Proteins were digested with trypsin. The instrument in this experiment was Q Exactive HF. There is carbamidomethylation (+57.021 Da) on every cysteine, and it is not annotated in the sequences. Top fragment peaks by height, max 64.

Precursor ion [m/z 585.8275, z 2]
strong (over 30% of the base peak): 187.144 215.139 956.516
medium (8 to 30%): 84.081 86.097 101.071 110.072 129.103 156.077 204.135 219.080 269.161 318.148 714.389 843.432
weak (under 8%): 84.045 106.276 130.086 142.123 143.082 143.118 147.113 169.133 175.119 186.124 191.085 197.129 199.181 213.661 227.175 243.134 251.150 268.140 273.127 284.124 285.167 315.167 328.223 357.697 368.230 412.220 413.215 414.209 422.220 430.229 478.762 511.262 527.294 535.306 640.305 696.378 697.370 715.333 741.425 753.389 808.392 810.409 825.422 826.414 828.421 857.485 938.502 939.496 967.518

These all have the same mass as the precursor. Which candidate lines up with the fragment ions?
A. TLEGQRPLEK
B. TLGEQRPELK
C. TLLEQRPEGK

Result: C, TLLEQRPEGK. The number of matched b and y ions is 5 for A, 5 for B and 14 for C.

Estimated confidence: 99%
Marked peaks:
187.144  a2
215.139  b2
956.516  y8
843.432  y7
86.097  imm L/I
714.389  y6
129.103  y1-H2O
101.071  imm Q
204.135  y2
84.081  imm K-NH3
478.762  y8^2+
430.229  y4
825.422  y7-H2O
199.181  int(LL-CO)
697.370  y6-NH3
527.294  int(LEQR)
939.496  y8-NH3
696.378  y6-H2O
414.209  int(EQR)
243.134  int(LE)
130.086  y1-NH3
328.223  b3
147.113  y1
285.167  int(QR)
84.045  imm E-H2O
412.220  y4-H2O
227.175  int(LL)
535.306  y9^2+
186.124  y2-H2O
938.502  y8-H2O
967.518  b8
413.215  y7-H2O^2+
741.425  b6
422.220  y7^2+
315.167  y3-H2O
197.129  b2-H2O
357.697  y6^2+
511.262  int(EQRP)
284.124  int(PEG)